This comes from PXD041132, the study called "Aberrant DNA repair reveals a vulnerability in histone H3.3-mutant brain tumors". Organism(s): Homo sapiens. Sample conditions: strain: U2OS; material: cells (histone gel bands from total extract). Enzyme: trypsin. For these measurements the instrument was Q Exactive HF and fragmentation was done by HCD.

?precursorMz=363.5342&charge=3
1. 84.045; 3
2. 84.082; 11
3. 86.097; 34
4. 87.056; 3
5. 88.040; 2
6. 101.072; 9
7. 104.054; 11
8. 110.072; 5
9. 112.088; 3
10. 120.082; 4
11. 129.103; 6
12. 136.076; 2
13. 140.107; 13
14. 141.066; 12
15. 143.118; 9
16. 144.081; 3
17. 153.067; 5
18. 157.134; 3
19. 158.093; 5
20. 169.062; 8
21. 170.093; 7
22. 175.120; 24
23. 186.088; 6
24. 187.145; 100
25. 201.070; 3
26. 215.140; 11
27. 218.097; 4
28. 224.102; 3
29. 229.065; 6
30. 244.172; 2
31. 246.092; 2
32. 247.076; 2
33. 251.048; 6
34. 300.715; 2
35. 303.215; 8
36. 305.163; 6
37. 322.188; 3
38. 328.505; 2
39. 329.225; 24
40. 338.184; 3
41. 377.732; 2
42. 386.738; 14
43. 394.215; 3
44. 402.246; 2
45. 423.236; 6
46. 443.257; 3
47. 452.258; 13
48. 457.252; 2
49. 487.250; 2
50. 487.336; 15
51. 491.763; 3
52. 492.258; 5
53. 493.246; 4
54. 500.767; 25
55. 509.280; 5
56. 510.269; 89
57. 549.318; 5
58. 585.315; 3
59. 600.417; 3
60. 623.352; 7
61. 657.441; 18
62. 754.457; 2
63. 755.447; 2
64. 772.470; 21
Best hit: ANMDGLK[Propionyl]KR
Match confidence: fairly high
Mods: propionylation on K7; Calculated monoisotopic mass: 1087.5808 Da; Precursor error: -0.0 ppm; Intensity explained: 42%; Species: Homo sapiens; Precursor neutral mass: 1087.581 Da
Ions assigned: 84.082 = imm K-NH3, 86.097 = imm L/I, 87.056 = imm N, 88.040 = imm D, 104.054 = imm M, 112.088 = imm R-NH3, 158.093 = a_2, 169.062 = b_2-NH3, 175.120 = y_1, 186.088 = b_2, 244.172 = y_3^2, 300.715 = y_4^2, 303.215 = y_2, 329.225 = y_5^2, 377.732 = y_6-H2O^2, 386.738 = y_6^2, 443.257 = y_7-H2O^2, 452.258 = y_7^2, 487.336 = y_3, 500.767 = y_8-NH3^2, 509.280 = y_8^2, 600.417 = y_4, 657.441 = y_5, 754.457 = y_6-H2O, 755.447 = y_6-NH3, 772.470 = y_6